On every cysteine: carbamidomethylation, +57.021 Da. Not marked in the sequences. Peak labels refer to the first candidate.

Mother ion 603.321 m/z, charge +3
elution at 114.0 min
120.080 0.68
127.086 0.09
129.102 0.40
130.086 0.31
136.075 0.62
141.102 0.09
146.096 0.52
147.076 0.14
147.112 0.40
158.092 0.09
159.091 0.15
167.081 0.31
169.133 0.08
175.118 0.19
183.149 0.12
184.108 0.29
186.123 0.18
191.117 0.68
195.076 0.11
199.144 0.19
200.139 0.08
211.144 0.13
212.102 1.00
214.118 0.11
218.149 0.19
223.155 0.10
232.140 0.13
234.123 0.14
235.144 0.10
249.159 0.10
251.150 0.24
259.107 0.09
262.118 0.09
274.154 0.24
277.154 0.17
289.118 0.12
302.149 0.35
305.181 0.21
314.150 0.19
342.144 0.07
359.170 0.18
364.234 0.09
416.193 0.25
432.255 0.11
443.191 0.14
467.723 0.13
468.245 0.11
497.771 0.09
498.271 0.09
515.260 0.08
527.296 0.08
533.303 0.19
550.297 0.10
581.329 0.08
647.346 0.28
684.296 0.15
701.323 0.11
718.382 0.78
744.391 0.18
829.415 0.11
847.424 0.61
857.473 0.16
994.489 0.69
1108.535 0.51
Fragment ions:
imm(F) 120.080
y1-H2O 129.102
y1-NH3 130.086
imm(Y) 136.075
a1 146.096
y1 147.112
y2-H2O 200.139
y2 218.149
a2 274.154
b2 302.149
y3 305.181
int. LHL 364.234
b3 416.193
b8-NH3^2+ 467.723
y4 468.245
y8^2+ 497.771
y8^2+ isotope 498.271
b4 515.260
int. LHLY 527.296
y5 581.329
y11^2+ 647.346
b6-NH3 684.296
b6 701.323
y6 744.391
y7 857.473
Interpretation: [+26.0157]-FQNVADLHLYLYSAK (0.90)
Modified residues: an acetaldehyde adduct on the N-terminus
Calculated mass: 1806.9305 Da
Backbone bonds with an ion: 12 of 14
Protein: Glycine--tRNA ligase (GARS1, P41250)
Location: 365-379
Protein's organism: Homo sapiens

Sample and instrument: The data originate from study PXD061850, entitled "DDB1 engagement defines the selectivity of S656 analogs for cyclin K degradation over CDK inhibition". Species of origin: Homo sapiens. The sample: strain: OCI-AML5; material: cells. The protein sample was treated with trypsin for digestion. Fragmentation: HCD; instrument: Q Exactive HF.